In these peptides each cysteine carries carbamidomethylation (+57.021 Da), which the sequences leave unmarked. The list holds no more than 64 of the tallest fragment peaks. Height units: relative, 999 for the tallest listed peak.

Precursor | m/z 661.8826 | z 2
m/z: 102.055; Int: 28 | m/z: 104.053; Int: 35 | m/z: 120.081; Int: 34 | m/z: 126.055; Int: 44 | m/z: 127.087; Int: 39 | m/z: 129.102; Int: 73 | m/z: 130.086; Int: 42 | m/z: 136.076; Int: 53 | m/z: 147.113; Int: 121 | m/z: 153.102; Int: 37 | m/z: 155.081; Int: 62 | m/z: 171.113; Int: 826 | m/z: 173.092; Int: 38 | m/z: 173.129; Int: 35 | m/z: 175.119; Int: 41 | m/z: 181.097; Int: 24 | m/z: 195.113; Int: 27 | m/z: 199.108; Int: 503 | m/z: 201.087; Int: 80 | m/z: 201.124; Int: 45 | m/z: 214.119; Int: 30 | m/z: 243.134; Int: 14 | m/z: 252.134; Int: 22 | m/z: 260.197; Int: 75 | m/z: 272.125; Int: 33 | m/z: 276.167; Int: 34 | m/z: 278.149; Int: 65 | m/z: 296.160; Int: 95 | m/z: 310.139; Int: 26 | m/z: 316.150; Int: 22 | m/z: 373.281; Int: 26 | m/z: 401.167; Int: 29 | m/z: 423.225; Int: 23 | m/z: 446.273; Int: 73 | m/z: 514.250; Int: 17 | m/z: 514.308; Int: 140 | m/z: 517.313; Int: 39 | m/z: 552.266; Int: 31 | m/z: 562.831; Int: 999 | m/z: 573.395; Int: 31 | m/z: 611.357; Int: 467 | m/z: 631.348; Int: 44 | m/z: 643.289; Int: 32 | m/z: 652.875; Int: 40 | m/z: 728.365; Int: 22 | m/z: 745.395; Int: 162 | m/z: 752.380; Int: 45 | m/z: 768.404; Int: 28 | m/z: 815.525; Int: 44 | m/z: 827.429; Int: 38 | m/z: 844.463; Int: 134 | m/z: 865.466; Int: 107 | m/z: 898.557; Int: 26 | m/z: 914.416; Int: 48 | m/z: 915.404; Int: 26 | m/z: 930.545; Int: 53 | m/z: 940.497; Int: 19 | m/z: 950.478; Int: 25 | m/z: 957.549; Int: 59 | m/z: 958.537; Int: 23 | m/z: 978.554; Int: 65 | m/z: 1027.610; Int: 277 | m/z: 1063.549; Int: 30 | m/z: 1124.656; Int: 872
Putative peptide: TPPPDLESLLLK
Confidence: 99%
PTMs: none | Theoretical neutral mass: 1321.7493 Da | Bonds covered: 9 of 11 | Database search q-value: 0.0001 | Protein's organism: Synechocystis sp. | Measured neutral mass: 1321.751 Da | Residues the ladder does not order: L6-E7, S8-L9
Fragment annotation:
ion	m/z
imm(E)	102.055
y1-H2O	129.102
y1-NH3	130.086
y1	147.113
a2	171.113
internal-SL-CO	173.129
b2-H2O	181.097
internal-PP	195.113
b2	199.108
internal-SL	201.124
internal-LE	243.134
y2	260.197
b3-H2O	278.149
b3	296.160
internal-PPD	310.139
y3	373.281
internal-PPDL	423.225
y9++	514.308
internal-PPDLE	552.266
y10++	562.831
y5	573.395
y11++	611.357
precursor-H2O++	652.875
y7	815.525
y8	930.545
b9	950.478
y9	1027.610
y10	1124.656

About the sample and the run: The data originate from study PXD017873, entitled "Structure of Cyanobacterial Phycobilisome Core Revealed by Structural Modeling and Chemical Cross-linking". The origin of the sample is Synechocystis sp. PCC 6803 substr. GT-S. Sample conditions: treatment: BS3 chemical cross-linking. Enzymatic digestion was performed using trypsin. Spectrometer: Q Exactive HF.